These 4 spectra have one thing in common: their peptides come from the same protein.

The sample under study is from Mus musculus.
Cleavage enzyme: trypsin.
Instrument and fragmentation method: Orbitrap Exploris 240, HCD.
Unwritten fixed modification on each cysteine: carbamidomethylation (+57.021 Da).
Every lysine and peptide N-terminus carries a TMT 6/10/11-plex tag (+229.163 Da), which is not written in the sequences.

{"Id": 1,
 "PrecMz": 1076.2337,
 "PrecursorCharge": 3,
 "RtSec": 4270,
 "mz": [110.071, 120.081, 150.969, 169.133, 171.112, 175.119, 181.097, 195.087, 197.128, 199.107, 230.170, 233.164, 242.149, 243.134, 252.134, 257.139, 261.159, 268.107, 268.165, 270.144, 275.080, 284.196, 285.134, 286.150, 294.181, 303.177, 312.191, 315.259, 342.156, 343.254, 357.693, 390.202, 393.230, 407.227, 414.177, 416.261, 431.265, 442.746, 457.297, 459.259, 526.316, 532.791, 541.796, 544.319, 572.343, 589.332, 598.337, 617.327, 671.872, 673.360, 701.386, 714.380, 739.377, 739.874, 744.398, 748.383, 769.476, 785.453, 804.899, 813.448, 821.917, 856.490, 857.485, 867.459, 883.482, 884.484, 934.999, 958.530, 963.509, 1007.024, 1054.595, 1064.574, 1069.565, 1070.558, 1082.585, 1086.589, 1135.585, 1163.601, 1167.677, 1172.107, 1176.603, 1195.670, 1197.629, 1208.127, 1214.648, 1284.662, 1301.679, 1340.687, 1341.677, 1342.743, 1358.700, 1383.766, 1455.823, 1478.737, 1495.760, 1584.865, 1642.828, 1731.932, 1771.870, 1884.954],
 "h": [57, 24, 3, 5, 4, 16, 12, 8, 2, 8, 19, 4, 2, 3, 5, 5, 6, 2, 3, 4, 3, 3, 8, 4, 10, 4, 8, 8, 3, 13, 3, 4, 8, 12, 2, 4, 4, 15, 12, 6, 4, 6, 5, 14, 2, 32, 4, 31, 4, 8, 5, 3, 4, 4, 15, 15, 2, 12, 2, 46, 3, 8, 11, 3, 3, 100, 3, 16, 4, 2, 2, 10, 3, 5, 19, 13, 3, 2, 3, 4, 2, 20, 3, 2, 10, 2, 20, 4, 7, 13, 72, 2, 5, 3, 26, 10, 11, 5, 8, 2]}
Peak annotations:
immonium H: 110.071
immonium F: 120.081
int PV-CO: 169.133
int VA: 171.112
y1: 175.119
int PT-H2O: 181.097
int HG: 195.087
int PV: 197.128
int PT: 199.107
cleaved tag: 230.170
int LF-CO: 233.164
int QL: 242.149
int LE: 243.134
int APT-H2O: 252.134
int FH-CO: 257.139
int LF: 261.159
int PVA: 268.165
int APT: 270.144
int NC: 275.080
int FH: 285.134
y2-NH3: 286.150
int PTL-H2O: 294.181
y2: 303.177
int PTL: 312.191
a1: 315.259
int FHG: 342.156
b1: 343.254
int FLE: 390.202
int EFH: 414.177
y3: 416.261
b2: 457.297
int PTLF: 459.259
y4: 544.319
int PTLFL: 572.343
a3: 589.332
b3: 617.327
y5: 673.360
int PTLFLE: 701.386
b4: 714.380
y13-H2O²⁺: 739.377
y13-NH3²⁺: 739.874
y6: 744.398
y13²⁺: 748.383
a5: 785.453
b5: 813.448
y14²⁺: 821.917
a6: 856.490
y7: 857.485
b6-NH3: 867.459
b6: 884.484
b14²⁺: 934.999
y8: 958.530
b15²⁺: 963.509
b16²⁺: 1007.024
a8: 1054.595
b8-H2O: 1064.574
y9-NH3: 1069.565
parent-NH3³⁺: 1070.558
b8: 1082.585
y9: 1086.589
y20-NH3²⁺: 1163.601
a9: 1167.677
y20²⁺: 1172.107
b19-H2O²⁺: 1176.603
b9: 1195.670
y10-NH3: 1197.629
y10: 1214.648
y11-NH3: 1284.662
y11: 1301.679
y12-H2O: 1340.687
y12-NH3: 1341.677
b10: 1342.743
y12: 1358.700
b11: 1455.823
y13-NH3: 1478.737
y13: 1495.760
b12: 1584.865
y14: 1642.828
b13: 1731.932
y15: 1771.870
y16: 1884.954
Possible sequences: {"LNCPVAPTLFLEFHGSQQTLAEQLQR": 0.99}

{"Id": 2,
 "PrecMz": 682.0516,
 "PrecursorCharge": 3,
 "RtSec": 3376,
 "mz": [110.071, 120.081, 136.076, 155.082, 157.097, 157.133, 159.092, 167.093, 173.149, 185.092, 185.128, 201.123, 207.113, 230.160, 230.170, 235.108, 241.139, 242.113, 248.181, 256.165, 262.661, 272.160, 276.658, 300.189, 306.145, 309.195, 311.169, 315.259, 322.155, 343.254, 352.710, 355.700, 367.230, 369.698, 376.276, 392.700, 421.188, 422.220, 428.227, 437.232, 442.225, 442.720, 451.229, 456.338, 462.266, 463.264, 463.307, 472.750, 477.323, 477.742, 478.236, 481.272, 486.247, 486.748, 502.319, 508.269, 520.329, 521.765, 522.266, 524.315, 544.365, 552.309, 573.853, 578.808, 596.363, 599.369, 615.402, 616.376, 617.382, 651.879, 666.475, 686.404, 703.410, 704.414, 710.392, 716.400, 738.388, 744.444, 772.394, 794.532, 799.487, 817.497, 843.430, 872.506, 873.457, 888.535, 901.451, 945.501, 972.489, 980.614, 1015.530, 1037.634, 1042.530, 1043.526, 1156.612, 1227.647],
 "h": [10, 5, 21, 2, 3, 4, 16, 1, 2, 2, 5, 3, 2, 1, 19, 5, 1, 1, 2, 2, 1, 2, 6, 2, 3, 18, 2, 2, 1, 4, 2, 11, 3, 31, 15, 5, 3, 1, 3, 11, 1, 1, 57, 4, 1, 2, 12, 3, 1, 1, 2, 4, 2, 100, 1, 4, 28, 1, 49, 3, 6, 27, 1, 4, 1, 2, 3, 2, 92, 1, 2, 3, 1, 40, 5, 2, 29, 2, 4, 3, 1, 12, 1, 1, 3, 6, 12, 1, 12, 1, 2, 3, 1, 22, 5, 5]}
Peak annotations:
immonium H: 110.071
immonium Y: 136.076
int PG: 155.082
int SP-CO: 157.097
int AL-CO: 157.133
immonium W: 159.092
int SP: 185.092
int AL: 185.128
int LS: 201.123
int YA-CO: 207.113
cleaved tag: 230.170
int YA: 235.108
b2²⁺: 241.139
int SPG: 242.113
int AAL: 256.165
int ALS: 272.160
b3²⁺: 276.658
y4-H2O²⁺: 300.189
int YAA: 306.145
y4²⁺: 309.195
y5²⁺: 352.710
b1: 367.230
b4²⁺: 369.698
y1: 376.276
int AWY: 421.188
b5-H2O²⁺: 442.225
b5-NH3²⁺: 442.720
b5²⁺: 451.229
b2-H2O: 463.264
y2: 463.307
b6-H2O²⁺: 477.742
b6-NH3²⁺: 478.236
b2: 481.272
b6²⁺: 486.748
y3-H2O: 502.319
y3: 520.329
b7²⁺: 522.266
a3: 524.315
b3: 552.309
b8²⁺: 578.808
y4-H2O: 599.369
y4: 617.382
y5-H2O: 686.404
y5: 704.414
a4: 710.392
b4: 738.388
y6-H2O: 799.487
y6: 817.497
a5: 873.457
y7: 888.535
b5: 901.451
b6: 972.489
a7: 1015.530
b7: 1043.526
b8: 1156.612
b9: 1227.647
Possible sequences: {"HNAWYAALALSPGSK": 0.99}
Probable co-eluting peptide: LIPIQWGHQEAPAK/3 at m/z 682.74, with b2 456.338, y3 544.365, y4 615.402, b4 666.475, y5 744.444, b5 794.532, y6 872.506, b6 980.614, b7 1037.634

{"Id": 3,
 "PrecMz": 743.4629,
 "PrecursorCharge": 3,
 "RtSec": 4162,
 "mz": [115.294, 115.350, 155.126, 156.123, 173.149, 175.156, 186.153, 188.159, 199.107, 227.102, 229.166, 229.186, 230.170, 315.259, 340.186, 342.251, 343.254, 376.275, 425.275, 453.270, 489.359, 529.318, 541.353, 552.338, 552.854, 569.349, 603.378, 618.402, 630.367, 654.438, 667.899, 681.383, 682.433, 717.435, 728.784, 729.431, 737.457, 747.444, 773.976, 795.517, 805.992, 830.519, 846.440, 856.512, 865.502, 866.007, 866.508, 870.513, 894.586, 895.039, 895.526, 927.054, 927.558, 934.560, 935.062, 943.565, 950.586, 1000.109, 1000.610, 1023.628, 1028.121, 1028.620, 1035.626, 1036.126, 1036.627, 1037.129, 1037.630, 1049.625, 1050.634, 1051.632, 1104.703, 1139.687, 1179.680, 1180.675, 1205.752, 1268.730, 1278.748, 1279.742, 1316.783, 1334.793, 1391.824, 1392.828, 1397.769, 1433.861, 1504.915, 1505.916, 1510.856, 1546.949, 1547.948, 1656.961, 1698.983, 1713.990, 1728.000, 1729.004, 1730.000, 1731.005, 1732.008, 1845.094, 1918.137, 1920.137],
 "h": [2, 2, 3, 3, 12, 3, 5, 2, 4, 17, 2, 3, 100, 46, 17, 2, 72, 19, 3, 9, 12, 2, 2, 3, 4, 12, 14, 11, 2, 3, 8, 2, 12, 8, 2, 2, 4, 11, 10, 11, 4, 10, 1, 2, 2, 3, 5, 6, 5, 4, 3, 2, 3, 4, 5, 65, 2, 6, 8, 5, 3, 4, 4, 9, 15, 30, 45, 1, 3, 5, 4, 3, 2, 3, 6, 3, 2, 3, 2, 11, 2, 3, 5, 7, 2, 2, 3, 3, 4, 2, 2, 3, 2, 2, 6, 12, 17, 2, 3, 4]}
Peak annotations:
int PE-CO: 199.107
int PE: 227.102
cleaved tag: 230.170
a1: 315.259
int PEI: 340.186
b1: 343.254
y1: 376.275
int PEIL: 453.270
y2: 489.359
a3: 541.353
int PEILV: 552.338
y5²⁺: 552.854
b3: 569.349
y6²⁺: 603.378
y3: 618.402
a4: 654.438
y7²⁺: 667.899
int PEILVE: 681.383
b4: 682.433
y8²⁺: 717.435
y4-H2O: 729.431
parent-H2O³⁺: 737.457
y4: 747.444
y9²⁺: 773.976
b5: 795.517
b10²⁺: 805.992
y10²⁺: 830.519
b11²⁺: 870.513
b6: 894.586
y11²⁺: 895.039
b12²⁺: 927.054
b12²⁺ iso1: 927.558
y12-H2O²⁺: 934.560
y12-H2O²⁺ iso1: 935.062
y12²⁺: 943.565
b7: 1023.628
y5: 1104.703
y6: 1205.752
y7-H2O: 1316.783
y7: 1334.793
y8: 1433.861
y9: 1546.949
y9 iso1: 1547.948
Possible sequences: {"LPEILVETKEEIK": 0.99}

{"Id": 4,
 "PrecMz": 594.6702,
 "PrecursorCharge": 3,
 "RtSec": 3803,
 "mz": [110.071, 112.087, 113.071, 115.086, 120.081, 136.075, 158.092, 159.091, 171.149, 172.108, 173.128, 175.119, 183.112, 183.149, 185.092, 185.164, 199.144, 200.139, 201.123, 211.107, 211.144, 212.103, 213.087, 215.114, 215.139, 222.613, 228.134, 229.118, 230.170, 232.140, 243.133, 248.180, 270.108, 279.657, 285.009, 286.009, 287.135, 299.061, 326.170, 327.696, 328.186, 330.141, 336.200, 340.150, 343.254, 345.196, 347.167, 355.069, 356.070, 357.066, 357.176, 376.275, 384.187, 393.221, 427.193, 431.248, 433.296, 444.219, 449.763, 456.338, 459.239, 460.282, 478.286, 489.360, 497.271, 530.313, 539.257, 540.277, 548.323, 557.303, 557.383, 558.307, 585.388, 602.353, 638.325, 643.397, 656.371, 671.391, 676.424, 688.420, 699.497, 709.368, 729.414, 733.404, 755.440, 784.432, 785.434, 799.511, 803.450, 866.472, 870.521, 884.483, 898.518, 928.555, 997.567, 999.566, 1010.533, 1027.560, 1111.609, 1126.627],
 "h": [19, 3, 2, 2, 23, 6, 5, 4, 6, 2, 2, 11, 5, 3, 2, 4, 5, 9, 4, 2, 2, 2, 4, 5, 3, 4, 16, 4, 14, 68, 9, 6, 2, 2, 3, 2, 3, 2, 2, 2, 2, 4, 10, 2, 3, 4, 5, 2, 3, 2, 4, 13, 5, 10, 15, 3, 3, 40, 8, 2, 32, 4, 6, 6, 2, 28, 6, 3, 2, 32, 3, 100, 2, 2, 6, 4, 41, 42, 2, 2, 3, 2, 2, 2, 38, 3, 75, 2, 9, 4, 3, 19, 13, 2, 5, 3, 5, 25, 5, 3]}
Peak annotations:
immonium R-NH3: 112.087
y1-NH3: 158.092
int VV-CO: 171.149
y1: 175.119
int LP-CO: 183.149
int PD-CO: 185.092
int VV: 199.144
int IN-CO: 200.139
int EV-CO: 201.123
int EV-H2O: 211.107
int LP: 211.144
int PD: 213.087
y2-NH3: 215.114
int LE-CO: 215.139
y4²⁺: 222.613
int IN: 228.134
int EV: 229.118
cleaved tag: 230.170
y2: 232.140
int LE: 243.133
int PDG: 270.108
int LPD: 326.170
int EVV: 328.186
y3-NH3: 330.141
b1: 345.196
y3: 347.167
int NLE: 357.176
y4-NH3: 427.193
a2: 431.248
y4: 444.219
b2: 459.239
a3: 530.313
y5-NH3: 540.277
y5: 557.303
b3: 558.307
a4: 643.397
y6: 656.371
b4: 671.391
y7: 755.440
b5: 785.434
y8-H2O: 866.472
a6: 870.521
y8: 884.483
b6: 898.518
y9: 997.567
a7: 999.566
b7-NH3: 1010.533
b7: 1027.560
y10: 1111.609
b8: 1126.627
Possible sequences: {"DNVINLEVVLPDGR": 0.99}

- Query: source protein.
  Probable D-lactate dehydrogenase, mitochondrial (Ldhd, Q7TNG8).

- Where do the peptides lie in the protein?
  DNVINLEVVLPDGR (185-198), LNCPVAPTLFLEFHGSQQTLAEQLQR (293-318), HNAWYAALALSPGSK (348-362), LPEILVETKEEIK (375-387).

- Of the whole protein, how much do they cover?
  Sequence coverage is 14% (68 of 484 residues).